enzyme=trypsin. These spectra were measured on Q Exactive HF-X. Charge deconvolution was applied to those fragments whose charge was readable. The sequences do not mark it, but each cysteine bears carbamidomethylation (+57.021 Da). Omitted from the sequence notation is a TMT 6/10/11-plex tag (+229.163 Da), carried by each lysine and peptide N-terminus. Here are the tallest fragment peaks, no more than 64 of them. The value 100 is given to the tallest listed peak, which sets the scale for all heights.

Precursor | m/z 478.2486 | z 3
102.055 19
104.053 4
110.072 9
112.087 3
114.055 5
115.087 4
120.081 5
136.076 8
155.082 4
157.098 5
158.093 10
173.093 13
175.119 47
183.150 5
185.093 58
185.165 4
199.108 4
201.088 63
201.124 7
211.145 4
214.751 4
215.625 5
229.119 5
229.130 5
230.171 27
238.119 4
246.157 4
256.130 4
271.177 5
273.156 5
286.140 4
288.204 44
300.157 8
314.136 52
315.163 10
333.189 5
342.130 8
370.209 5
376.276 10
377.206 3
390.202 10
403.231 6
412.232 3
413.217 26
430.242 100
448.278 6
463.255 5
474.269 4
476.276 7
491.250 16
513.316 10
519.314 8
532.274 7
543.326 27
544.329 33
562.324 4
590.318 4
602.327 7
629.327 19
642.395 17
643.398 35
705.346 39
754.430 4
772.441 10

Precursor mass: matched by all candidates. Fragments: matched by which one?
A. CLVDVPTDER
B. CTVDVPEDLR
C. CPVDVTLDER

Final answer: B, CTVDVPEDLR.

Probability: 99%
Assigned peaks:
m/z 175.119: y1
m/z 288.204: y2
m/z 403.231: y3
m/z 532.274: y4
m/z 629.327: y5
m/z 390.202: b1
m/z 491.250: b2
m/z 590.318: b3
m/z 705.346: b4
m/z 158.093: y1-NH3
m/z 271.177: y2-NH3
m/z 463.255: a2
m/z 562.324: a3
m/z 342.130: PED internal
m/z 102.055: imm E
m/z 112.087: imm R-NH3
m/z 230.171: whole tag